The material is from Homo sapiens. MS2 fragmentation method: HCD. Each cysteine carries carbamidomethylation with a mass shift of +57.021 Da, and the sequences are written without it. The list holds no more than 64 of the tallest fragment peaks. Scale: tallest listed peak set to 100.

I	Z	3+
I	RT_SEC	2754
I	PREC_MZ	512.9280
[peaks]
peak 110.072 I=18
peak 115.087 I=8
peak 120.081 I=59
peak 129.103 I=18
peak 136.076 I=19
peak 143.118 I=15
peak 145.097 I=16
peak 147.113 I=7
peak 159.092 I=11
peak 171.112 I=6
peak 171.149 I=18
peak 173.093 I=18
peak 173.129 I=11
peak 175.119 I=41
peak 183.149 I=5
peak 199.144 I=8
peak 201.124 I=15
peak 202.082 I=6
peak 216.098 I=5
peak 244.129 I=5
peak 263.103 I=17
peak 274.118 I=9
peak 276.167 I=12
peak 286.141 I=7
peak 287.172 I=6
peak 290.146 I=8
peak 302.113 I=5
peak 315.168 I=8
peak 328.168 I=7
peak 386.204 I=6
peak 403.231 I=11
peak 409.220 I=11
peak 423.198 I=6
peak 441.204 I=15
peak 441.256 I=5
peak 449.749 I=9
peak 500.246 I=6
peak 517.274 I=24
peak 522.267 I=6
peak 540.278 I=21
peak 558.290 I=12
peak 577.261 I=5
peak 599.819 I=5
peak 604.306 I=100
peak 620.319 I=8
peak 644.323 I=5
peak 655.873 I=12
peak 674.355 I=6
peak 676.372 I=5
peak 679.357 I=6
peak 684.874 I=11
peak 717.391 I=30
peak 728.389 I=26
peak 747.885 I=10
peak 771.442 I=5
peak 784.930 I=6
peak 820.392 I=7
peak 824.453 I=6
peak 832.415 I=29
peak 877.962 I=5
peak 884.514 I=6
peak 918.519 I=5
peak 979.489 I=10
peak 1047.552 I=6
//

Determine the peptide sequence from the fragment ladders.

The neutral mass of the precursor (m/z 512.9280, 3+) is 1535.762 Da.

y-ion series, C-terminus onward, starting at 19.018 (water plus a proton):
y1 175.119: +156.101 = R
y2 290.146: +115.027 = D
y3 403.231: +113.085 = L/I
y4 517.274: +114.043 = N
y5 604.306: +87.032 = S
y6 717.391: +113.085 = L/I
y7 832.415: +115.024 = D
y8 979.489: +147.074 = F
From the final y ion to the whole peptide (MH+): 557.28 = an open gap

b series (read from the N-terminus; start 1.007, a proton):
b2 173.093: +172.086 = possibly A + T
b3 244.129: +71.036 = A
b? 558.290: +314.161 = possibly K + W
b? 820.392: +262.102 = possibly D + F

Result: (172.086 Da)A(314.161 Da)FDLSNLDR, incomplete where a mass is shown. L stands for leucine or isoleucine, which have the same mass.

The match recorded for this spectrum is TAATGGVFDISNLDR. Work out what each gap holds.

172.086 Da is TA, whose residues add up to 172.085.
314.161 Da is TGGV, whose residues add up to 314.159.
Whole peptide: calculated 1535.758 Da, measured 1535.762.

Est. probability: 99%
Fragment annotation: y1+ at 175.119, y2+ at 290.146, y3+ at 403.231, y4+ at 517.274, y5+ at 604.306, y6+ at 717.391, y7+ at 832.415, y8+ at 979.489, b2+ at 173.093, b3+ at 244.129, b7+ at 558.290, b9+ at 820.392, y3-NH3+ at 386.204, y4-NH3+ at 500.246, b7-H2O+ at 540.278, a2+ at 145.097, int IS-CO at 173.129, int IS at 201.124, int SN at 202.082, int TGG at 216.098, int FD at 263.103, int ISN at 315.168, immonium F at 120.081